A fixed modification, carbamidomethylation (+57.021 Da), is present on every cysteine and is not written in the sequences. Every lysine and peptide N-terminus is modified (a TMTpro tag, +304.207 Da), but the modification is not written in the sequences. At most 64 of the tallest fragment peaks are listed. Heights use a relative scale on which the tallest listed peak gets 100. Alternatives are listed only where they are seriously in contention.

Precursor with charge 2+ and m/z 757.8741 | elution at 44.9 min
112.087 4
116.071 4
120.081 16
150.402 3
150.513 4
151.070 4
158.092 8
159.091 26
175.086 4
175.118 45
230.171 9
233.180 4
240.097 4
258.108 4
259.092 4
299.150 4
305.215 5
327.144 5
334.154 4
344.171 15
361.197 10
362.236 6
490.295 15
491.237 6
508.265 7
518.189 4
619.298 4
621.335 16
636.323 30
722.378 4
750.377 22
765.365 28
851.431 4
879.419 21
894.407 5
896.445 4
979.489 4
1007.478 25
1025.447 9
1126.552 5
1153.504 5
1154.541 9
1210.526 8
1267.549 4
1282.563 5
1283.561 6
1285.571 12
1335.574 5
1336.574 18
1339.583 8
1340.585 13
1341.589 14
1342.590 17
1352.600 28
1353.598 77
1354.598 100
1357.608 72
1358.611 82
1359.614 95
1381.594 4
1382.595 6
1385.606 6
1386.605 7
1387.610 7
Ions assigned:
m/z 175.118: y1
m/z 361.197: y2
m/z 508.265: y3
m/z 636.323: y4
m/z 765.365: y5
m/z 894.407: y6
m/z 1025.447: y7
m/z 1153.504: y8
m/z 362.236: b1
m/z 490.295: b2
m/z 621.335: b3
m/z 750.377: b4
m/z 879.419: b5
m/z 1007.478: b6
m/z 1154.541: b7
m/z 158.092: y1-NH3
m/z 344.171: y2-NH3
m/z 491.237: y3-NH3
m/z 619.298: y4-NH3
m/z 722.378: a4
m/z 1126.552: a7
m/z 518.189: internal QMEE
m/z 112.087: immonium R-NH3
m/z 120.081: immonium F
m/z 159.091: immonium W
m/z 305.215: cleaved tag
What it could be:
  GQMEEQFWR: 0.99
Theoretical neutral mass: 1513.7308 Da; Error: +1.9 ppm; Share of listed intensity explained: 35%; Cleavages seen: 8 of 8; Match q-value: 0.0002; Protein match: WD repeat and HMG-box DNA-binding protein 1 (WDHD1, O75717); Residues: 723-731; Neutral mass: 1513.734 Da; Stretches of unproven order: none

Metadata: This one is from Homo sapiens. Sample conditions: material: cells. Protease: trypsin. Tandem mass spectra were obtained by HCD.